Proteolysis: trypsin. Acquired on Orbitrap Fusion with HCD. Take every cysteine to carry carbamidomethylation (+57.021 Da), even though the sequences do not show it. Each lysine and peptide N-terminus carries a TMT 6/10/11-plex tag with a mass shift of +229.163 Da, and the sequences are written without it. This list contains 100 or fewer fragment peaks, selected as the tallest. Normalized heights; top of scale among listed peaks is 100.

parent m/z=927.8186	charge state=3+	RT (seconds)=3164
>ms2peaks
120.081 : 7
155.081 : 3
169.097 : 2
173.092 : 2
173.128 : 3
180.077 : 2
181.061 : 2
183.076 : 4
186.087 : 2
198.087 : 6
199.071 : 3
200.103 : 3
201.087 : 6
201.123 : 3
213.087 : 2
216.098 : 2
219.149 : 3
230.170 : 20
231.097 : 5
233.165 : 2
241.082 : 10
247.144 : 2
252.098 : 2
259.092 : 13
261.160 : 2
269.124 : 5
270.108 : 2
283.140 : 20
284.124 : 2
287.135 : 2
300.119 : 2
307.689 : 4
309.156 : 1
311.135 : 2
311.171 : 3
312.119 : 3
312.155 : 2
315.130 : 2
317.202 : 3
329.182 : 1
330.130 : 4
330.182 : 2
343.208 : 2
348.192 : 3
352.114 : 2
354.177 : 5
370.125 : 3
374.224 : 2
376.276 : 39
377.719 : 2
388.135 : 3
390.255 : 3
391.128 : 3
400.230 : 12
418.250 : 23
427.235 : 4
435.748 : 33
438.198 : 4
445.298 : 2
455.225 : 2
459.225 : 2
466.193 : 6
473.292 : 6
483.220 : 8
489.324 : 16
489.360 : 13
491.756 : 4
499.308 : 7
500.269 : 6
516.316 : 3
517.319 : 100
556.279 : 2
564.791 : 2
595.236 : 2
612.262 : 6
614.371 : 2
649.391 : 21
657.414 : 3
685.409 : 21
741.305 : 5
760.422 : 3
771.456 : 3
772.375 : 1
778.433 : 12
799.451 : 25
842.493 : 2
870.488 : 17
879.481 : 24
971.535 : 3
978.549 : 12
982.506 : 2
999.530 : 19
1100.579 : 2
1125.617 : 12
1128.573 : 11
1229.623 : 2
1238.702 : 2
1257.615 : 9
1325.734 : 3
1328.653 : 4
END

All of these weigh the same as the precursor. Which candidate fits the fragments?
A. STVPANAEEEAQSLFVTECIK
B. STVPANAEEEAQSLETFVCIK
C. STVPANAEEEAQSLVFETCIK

Answer: A

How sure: 0.99
Fragment assignments: immonium F = 120.081, internal PA = 169.097, internal AE-28 = 173.092, internal TV-28 = 173.128, internal AE-18 = 183.076, internal AN = 186.087, internal QS-18 = 198.087, internal AQ = 200.103, internal AE = 201.087, internal TV = 201.123, internal TE-18 = 213.087, internal QS = 216.098, internal FV-28 = 219.149, cleaved tag = 230.170, internal TE = 231.097, internal LF-28 = 233.165, internal EE-18 = 241.082, internal FV = 247.144, internal EE = 259.092, internal LF = 261.160, internal AQS-18 = 269.124, internal PAN = 283.140, internal AQS = 287.135, internal QSL-18 = 311.171, internal AEE-18 = 312.119, internal NAE = 315.130, b1 = 317.202, internal QSL = 329.182, internal AEE = 330.130, internal SLF-18 = 330.182, internal SLF = 348.192, internal PANA = 354.177, internal EEE-18 = 370.125, y1 = 376.276, internal EEE = 388.135, a2 = 390.255, internal TEC = 391.128, b2 = 418.250, internal PANAE = 483.220, a3 = 489.324, y2 = 489.360, b3-18 = 499.308, b3 = 517.319, internal PANAEE = 612.262, b4 = 614.371, y3 = 649.391, a5 = 657.414, b5 = 685.409, y4-18 = 760.422, a6 = 771.456, y4 = 778.433, b6 = 799.451, a7 = 842.493, b7 = 870.488, y5 = 879.481, a8 = 971.535, y6 = 978.549, b8-17 = 982.506, b8 = 999.530, a9 = 1100.579, y7 = 1125.617, b9 = 1128.573, a10 = 1229.623, y8 = 1238.702, b10 = 1257.615, y9 = 1325.734, b11 = 1328.653